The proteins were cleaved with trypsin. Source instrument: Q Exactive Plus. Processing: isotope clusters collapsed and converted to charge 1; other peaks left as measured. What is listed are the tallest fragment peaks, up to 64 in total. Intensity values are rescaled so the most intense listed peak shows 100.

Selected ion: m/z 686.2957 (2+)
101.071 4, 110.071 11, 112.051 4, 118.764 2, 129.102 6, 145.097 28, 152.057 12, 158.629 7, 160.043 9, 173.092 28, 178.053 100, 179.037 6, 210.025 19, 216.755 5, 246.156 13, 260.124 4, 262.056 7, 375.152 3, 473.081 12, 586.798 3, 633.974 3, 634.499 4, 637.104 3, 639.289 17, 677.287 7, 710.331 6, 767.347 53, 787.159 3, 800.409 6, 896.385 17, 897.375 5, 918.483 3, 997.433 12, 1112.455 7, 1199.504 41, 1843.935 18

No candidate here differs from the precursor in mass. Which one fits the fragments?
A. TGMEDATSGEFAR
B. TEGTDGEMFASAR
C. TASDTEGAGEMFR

C fits best.

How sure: secure
Fragment assignments: 767.347 = y7, 1199.504 = y11, 173.092 = b2, 145.097 = a2, 639.289 = y5, 896.385 = y8, 997.433 = y9, 677.287 = precursor-H2O++, 1112.455 = y10, 710.331 = y6, 260.124 = b3, 375.152 = b4